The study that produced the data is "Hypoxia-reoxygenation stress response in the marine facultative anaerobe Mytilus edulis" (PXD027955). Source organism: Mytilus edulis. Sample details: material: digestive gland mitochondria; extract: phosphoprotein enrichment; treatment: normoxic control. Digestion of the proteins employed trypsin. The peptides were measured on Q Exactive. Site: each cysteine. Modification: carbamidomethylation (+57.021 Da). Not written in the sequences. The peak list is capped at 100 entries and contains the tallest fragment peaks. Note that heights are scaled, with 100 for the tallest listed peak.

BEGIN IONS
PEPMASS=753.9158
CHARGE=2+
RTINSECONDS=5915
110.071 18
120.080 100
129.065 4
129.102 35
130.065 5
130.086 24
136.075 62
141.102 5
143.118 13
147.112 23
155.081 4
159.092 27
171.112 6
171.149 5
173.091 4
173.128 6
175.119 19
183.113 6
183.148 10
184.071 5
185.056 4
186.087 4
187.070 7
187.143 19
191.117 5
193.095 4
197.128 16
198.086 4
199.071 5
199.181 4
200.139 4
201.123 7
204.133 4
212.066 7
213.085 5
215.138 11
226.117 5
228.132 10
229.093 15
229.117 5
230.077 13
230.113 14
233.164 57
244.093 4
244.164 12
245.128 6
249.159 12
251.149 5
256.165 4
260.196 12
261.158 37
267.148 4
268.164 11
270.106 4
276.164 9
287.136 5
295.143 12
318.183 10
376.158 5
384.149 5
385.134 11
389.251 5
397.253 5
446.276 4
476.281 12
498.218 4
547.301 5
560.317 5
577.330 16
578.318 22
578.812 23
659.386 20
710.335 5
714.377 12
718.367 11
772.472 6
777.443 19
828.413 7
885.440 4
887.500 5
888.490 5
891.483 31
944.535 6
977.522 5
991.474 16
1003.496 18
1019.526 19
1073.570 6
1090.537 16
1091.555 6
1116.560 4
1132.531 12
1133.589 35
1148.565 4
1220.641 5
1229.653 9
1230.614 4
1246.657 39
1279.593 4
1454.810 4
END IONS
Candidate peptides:
- FILNQNSLTSLTR (confidence 0.99)
Modifications: none
Chemical formula: C66H111N19O21
Backbone bonds with an ion: 9 of 12
Protein match: EF-hand domain-containing protein (MEDL_8617, A0A8S3QA27)
Location: 430-442
Protein's organism: Mytilus edulis
Residues whose order the peaks leave open: F1-I2, N4-Q5, S7-L8
Peak assignments: {"immonium F": 120.080, "y_1": 175.119, "a_2": 233.164, "b_2": 261.158, "y_2": 276.164, "y_3": 389.251, "y_4": 476.281, "y_5": 577.330, "y_7": 777.443, "y_8": 891.483, "y_10-NH3": 1116.560, "y_10": 1133.589, "y_11-NH3": 1229.653, "y_11": 1246.657}